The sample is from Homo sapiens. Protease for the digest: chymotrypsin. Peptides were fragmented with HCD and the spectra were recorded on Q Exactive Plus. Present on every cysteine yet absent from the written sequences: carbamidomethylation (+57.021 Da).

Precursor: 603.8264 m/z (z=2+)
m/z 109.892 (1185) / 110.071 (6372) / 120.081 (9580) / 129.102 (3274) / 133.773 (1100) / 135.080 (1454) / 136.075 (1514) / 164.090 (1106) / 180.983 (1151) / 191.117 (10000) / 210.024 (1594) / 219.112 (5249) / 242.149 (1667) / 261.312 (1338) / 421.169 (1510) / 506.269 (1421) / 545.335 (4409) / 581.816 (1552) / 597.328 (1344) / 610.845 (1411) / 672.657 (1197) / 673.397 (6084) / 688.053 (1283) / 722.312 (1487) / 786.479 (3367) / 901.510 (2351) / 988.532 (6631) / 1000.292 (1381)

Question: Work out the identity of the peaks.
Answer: 120.081: imm. F, 191.117: a2, 219.112: b2, 242.149: int IQ, 421.169: b4, 545.335: y5, 673.397: y6, 786.479: y7, 901.510: y8, 988.532: y9

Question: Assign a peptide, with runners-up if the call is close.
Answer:
- AFSDIQTGRVL (prob. 99%)

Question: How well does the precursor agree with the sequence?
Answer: Error -1.8 ppm vs. calculated m/z 603.8275.

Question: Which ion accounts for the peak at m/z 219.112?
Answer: It is b2 at m/z 219.112: the first 2 residues (AF), charge 1+.